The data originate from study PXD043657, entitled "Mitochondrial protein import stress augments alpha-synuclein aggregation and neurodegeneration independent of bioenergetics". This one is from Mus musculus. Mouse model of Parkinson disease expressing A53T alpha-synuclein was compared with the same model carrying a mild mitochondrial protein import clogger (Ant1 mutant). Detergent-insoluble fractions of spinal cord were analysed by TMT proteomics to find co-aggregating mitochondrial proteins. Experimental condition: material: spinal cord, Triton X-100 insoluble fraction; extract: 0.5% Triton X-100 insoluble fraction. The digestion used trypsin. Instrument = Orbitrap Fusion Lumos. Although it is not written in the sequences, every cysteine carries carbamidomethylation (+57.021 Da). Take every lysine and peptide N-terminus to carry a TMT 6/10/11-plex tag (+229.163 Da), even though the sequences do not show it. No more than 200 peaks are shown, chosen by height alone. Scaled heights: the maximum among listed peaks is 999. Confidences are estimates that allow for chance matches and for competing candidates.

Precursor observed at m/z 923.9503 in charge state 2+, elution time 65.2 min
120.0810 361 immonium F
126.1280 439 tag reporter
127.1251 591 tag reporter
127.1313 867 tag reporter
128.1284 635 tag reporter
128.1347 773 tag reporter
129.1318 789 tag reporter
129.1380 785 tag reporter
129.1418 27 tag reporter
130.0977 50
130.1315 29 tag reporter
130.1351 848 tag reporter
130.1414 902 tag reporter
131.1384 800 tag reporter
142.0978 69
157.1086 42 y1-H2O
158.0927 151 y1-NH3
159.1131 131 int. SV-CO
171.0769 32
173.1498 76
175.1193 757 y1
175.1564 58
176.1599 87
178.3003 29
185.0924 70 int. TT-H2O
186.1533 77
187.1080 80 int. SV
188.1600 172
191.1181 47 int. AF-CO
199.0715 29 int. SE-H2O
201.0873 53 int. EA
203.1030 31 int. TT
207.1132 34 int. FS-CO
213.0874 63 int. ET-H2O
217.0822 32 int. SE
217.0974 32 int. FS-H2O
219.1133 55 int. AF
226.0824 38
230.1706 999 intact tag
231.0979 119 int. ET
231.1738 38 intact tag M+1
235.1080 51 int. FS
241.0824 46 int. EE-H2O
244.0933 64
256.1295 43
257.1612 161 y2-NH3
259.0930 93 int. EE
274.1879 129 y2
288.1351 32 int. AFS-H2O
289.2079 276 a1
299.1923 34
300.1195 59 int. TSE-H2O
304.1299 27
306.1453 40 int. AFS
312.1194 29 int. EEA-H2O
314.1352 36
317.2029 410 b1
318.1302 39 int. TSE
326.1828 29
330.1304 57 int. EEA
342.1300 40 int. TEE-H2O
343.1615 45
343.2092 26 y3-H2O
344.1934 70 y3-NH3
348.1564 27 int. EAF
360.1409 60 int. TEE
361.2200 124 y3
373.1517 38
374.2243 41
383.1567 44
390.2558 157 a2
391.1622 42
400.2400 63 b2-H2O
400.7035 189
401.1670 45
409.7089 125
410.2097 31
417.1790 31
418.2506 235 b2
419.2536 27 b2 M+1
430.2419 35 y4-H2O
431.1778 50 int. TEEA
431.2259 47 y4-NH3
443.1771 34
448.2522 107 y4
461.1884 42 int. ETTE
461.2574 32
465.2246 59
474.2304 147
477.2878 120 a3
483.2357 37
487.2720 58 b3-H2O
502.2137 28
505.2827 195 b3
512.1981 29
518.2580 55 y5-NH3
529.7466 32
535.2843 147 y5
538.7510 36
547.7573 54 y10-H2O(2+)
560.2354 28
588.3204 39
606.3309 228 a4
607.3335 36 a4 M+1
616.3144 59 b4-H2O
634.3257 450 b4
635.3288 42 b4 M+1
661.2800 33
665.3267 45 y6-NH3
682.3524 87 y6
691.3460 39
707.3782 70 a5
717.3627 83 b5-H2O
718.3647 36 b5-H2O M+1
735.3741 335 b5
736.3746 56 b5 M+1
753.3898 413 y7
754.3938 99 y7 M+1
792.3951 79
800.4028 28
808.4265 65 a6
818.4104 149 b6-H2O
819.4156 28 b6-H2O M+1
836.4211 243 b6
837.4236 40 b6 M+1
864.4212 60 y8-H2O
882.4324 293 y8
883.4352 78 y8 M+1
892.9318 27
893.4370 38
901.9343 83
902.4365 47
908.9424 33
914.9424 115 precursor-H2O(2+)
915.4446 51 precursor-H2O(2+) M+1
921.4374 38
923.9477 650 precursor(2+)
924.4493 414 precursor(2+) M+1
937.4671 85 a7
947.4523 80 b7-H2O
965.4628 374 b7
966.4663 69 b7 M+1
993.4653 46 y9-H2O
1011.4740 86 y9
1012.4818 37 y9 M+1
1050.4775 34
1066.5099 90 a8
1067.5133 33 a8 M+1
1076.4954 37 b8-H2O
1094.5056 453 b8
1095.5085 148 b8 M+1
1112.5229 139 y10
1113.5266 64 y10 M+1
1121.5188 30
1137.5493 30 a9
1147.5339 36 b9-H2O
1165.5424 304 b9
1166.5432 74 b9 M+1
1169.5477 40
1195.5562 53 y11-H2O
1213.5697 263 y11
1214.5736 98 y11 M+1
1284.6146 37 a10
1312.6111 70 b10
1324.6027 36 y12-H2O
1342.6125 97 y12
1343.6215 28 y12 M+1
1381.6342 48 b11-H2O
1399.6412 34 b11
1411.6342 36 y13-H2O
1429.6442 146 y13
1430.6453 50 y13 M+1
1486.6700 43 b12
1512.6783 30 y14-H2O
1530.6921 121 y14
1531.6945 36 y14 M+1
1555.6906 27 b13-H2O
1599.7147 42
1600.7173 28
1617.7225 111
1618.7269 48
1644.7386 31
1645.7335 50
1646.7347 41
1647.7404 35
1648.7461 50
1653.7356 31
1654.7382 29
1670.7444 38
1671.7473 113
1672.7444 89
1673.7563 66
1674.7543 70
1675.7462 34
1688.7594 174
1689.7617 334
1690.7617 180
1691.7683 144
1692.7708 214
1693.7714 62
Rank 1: STSETTEEAFSSSVR
P(correct): 99%
PTMs: only the fixed ones; Formula: C73[13C]4H124N19[15N]O32; Calculated monoisotopic mass: 1845.8795 Da; Error: +3.5 ppm; Share of listed intensity explained: 82%; Backbone bonds with an ion: 14 of 14; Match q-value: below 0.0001; From protein: MICOS complex subunit Mic60 (Immt, Q8CAQ8); Residues: 180-194; Protein's organism: Mus musculus; Observed mass: 1845.886 Da; Residues the ladder does not order: none